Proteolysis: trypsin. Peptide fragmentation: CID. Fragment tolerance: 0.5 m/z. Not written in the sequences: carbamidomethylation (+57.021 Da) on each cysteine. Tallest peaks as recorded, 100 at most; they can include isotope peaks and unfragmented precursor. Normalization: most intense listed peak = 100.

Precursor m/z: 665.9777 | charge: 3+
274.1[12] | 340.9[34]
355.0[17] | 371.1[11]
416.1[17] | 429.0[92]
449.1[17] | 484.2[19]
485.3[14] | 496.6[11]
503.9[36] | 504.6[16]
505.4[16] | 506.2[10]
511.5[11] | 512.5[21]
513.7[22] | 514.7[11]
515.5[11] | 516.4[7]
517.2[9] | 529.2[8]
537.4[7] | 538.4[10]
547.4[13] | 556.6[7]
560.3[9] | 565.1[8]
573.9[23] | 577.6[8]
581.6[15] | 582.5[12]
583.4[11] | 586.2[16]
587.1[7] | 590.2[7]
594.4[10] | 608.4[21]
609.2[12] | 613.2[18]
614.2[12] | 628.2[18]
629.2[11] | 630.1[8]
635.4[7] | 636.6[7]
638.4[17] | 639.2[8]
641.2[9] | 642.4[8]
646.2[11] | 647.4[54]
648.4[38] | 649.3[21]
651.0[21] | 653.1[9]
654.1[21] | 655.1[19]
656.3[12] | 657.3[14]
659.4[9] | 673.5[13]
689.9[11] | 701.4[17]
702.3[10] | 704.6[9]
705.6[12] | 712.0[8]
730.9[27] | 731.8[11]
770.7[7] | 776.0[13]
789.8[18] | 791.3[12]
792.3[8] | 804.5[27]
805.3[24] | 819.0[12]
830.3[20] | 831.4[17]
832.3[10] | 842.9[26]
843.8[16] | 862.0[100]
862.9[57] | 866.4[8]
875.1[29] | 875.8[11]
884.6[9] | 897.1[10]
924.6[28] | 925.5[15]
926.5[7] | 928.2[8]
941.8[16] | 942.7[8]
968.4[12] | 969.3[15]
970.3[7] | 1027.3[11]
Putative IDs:
1) LCDFN(deam)GTCPVNVDDLKK, probability 0.95
Modified residues: deamidation on N5
Formula: C84H134N22O30S2
Calculated mass: 1994.9078 Da
Share of listed intensity explained: 15%
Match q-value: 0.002
Order not shown by the fragments: L1-C2, G6-T7, P9-V12, D13-K17
Peak annotations:
b2 274.1
y10++ 594.4
y12++ 673.5
b12++ 689.9
y13++ 730.9
b7-H2O 791.3
b7-H2O iso1 792.3
y14++ 804.5
y15++ 862.0
b8 969.3
b8 iso1 970.3